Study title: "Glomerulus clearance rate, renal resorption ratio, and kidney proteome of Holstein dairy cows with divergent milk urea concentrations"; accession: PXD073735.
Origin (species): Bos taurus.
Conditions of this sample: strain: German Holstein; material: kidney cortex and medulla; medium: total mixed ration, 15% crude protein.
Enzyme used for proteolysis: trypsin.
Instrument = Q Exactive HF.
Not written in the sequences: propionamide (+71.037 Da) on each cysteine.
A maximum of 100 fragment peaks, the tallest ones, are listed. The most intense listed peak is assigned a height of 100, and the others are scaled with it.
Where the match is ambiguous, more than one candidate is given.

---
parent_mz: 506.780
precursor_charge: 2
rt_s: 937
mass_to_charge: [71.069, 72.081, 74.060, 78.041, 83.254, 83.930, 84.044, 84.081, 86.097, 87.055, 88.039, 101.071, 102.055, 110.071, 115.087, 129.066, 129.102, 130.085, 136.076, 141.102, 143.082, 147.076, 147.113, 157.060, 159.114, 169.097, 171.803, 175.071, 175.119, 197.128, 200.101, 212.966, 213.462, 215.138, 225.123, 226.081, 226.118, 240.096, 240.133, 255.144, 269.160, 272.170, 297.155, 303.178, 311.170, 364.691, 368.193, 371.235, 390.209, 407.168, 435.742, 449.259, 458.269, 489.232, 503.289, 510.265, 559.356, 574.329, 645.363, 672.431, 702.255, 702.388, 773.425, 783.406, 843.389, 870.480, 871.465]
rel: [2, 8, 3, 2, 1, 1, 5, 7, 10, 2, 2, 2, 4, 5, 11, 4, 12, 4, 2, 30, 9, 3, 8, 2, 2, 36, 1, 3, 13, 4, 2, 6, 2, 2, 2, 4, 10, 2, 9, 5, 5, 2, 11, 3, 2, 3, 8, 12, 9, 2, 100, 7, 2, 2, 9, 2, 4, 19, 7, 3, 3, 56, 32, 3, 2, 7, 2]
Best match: AAPAGAAIQSR
Estimated probability: 0.98
Mods: none; Molecular formula: C42H73N15O14; Explained intensity: 72%; Bonds covered: 8 of 10; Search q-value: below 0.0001; Protein match: Polymeric immunoglobulin receptor (PIGR, P81265); Location: 576-586; Protein's organism: Bos taurus; Measured neutral mass: 1011.545 Da
Peak annotations: 84.044: imm. Q-NH3 | 86.097: imm. L/I | 101.071: imm. Q | 115.087: a2 | 129.066: internal-AG | 141.102: internal-AP-CO | 143.082: b2 | 169.097: internal-AP | 175.119: y1 | 200.101: internal-AGA | 226.118: internal-PAG | 240.133: b3 | 297.155: internal-APAG | 311.170: b4 | 368.193: b5 | 390.209: y3 | 435.742: y9 2+ | 503.289: y4 | 510.265: b7 | 574.329: y5 | 645.363: y6 | 702.388: y7 | 773.425: y8 | 870.480: y9